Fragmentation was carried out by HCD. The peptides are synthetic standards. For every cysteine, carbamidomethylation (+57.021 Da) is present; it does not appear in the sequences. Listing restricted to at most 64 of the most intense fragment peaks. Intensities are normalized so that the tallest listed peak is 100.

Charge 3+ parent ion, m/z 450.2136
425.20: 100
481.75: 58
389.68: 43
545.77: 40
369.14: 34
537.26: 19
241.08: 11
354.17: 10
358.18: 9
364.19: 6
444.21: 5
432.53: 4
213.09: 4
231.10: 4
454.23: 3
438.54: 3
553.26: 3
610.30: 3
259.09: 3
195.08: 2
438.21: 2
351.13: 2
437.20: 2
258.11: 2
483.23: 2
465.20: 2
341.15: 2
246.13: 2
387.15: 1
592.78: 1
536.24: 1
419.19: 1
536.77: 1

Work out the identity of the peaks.
mz,ion
246.13,y3++
354.17,y5++
389.68,y6++
425.20,y7++
481.75,y8++
545.77,y9++
364.19,y9+++
610.30,y10++
259.09,b2
387.15,b3
536.77,y9-H2O++
537.26,y9-NH3++
241.08,b2-H2O
369.14,b3-H2O
553.26,b5-H2O
231.10,a2
444.21,precursor-H2O+++
258.11,internal EQ

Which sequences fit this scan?
1. EEQLAASECRR (prob. 0.99)